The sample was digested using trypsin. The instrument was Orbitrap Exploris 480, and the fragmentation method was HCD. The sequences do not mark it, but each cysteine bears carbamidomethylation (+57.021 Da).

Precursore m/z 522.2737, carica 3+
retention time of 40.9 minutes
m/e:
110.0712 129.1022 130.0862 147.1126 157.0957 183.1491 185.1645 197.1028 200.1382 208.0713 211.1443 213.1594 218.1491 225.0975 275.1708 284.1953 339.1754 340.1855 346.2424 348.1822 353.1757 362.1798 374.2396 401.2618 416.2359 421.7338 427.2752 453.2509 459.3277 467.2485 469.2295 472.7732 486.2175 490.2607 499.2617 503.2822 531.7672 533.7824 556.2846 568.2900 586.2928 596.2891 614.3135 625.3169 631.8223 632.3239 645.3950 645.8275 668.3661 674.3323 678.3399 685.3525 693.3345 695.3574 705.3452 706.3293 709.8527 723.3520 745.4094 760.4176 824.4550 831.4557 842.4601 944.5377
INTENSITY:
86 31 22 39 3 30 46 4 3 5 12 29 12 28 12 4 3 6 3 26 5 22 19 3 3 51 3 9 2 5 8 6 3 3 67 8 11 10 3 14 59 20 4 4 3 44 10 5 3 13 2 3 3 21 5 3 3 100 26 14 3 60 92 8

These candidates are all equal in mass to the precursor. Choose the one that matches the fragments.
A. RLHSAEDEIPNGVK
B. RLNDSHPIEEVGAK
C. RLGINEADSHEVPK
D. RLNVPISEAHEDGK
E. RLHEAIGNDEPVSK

RLNDSHPIEEVGAK (B). Compare the matched b and y ions: 3 for A, 21 for B, 2 for C, 2 for D and 3 for E.

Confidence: 99%
Fragment matches: y(1) (147.11) | y(2) (218.15) | y(3) (275.17) | y(4) (374.24) | y(5) (503.28) | y(6) (632.32) | y(7) (745.41) | y(8) (842.46) | y(8)++ (421.73) | y(9)++ (490.26) | y(10)++ (533.78) | b(4) (499.26) | b(5) (586.29) | b(6) (723.35) | b(6)++ (362.18) | b(8)++ (467.25) | b(9)++ (531.77) | b(10)++ (596.29) | b(11)++ (645.83) | b(12)++ (674.33) | b(13)++ (709.85) | y(1)-H2O (129.10) | y(1)-NH3 (130.09) | y(2)-H2O (200.14) | y(6)-H2O (614.31) | y(8)-H2O (824.46) | b(6)-H2O (705.35) | b(6)-NH3 (706.33) | b(6)-H2O++ (353.18) | a(6) (695.36) | internal-VG (157.10) | internal-PI-CO (183.15) | internal-SH-CO (197.10) | internal-PI (211.14) | internal-SH (225.10) | internal-PIE (340.19) | internal-PIEE (469.23) | internal-PIEEVG (625.32) | imm H (110.07)
Further peaks fit a co-eluting peptide: VLADGEIKAK (2+, m/z 522.31): b(2) (213.16) | b(3) (284.20) | y(3) (346.24) | y(4) (459.33) | y(6) (645.40) | y(7) (760.42) | y(8) (831.46) | y(9) (944.54)